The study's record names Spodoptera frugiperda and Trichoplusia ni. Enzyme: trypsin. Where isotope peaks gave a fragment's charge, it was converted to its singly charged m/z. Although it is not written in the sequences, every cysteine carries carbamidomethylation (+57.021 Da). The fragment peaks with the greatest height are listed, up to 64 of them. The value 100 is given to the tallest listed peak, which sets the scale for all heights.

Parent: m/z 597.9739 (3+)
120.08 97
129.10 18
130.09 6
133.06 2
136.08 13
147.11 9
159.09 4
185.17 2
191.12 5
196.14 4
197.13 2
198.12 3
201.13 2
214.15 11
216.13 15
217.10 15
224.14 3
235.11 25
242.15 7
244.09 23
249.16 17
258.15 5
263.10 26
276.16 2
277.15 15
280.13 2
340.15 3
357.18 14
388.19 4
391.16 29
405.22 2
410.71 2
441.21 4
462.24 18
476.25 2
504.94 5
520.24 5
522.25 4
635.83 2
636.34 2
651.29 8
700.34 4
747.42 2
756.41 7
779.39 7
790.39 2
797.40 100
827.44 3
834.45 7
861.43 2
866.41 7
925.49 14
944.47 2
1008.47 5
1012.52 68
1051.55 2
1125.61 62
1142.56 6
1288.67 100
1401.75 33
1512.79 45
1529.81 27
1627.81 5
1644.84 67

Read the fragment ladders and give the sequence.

Converting the precursor at m/z 597.9739 (3+) to neutral mass gives 1790.900 Da.

y ladder, starting at 19.018 for water plus a proton, read from the C-terminus:
y1 147.11: +128.09 = K
y2 276.16: +129.05 = E
y3 462.24: +186.08 = W
y5 700.34: +238.10 = a gap that fits H + T (order open)
y6 797.40: +97.06 = P
y7 925.49: +128.09 = K
y8 1012.52: +87.03 = S
y9 1125.61: +113.09 = L/I
y10 1288.67: +163.06 = Y
y11 1401.75: +113.08 = L/I
y12 1529.81: +128.06 = Q
y13 1644.84: +115.03 = D
From the last y ion to the whole peptide (MH+): 147.07 = F

b-ion series, N-terminus onward, starting at 1.007 (a proton):
b2 263.10: +262.09 = a gap that fits D + F, or M + M (order open)
b3 391.16: +128.06 = Q

From these steps alone: FDQLYLSKP<238.10>WEK. Leu and Ile weigh the same, so both are written L.

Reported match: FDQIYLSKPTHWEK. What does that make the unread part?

TH weighs 238.107, for the gap of 238.10.
The peptide's calculated mass is 1790.899 Da.

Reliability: 99%
Peak identities: 120.08 (imm. F); 129.10 (y1-H2O); 130.09 (y1-NH3); 136.08 (imm. Y); 147.11 (y1); 159.09 (imm. W); 198.12 (SK-H2O internal); 201.13 (LS internal); 214.15 (QI-CO internal); 216.13 (SK internal); 235.11 (a2); 242.15 (QI internal); 244.09 (DQ internal); 249.16 (IY-CO internal); 258.15 (y2-H2O); 263.10 (b2); 276.16 (y2); 277.15 (IY internal); 357.18 (DQI internal); 391.16 (b3); 405.22 (QIY internal); 462.24 (y3); 520.24 (DQIY internal); 522.25 (PTHW internal); 635.83 (y10-H2O²⁺); 651.29 (PTHWE internal); 700.34 (y5); 756.41 (y12-H2O²⁺); 779.39 (y6-H2O); 797.40 (y6); 925.49 (y7); 1012.52 (y8); 1125.61 (y9); 1288.67 (y10); 1401.75 (y11); 1512.79 (y12-NH3); 1529.81 (y12); 1627.81 (b13-H2O); 1644.84 (y13)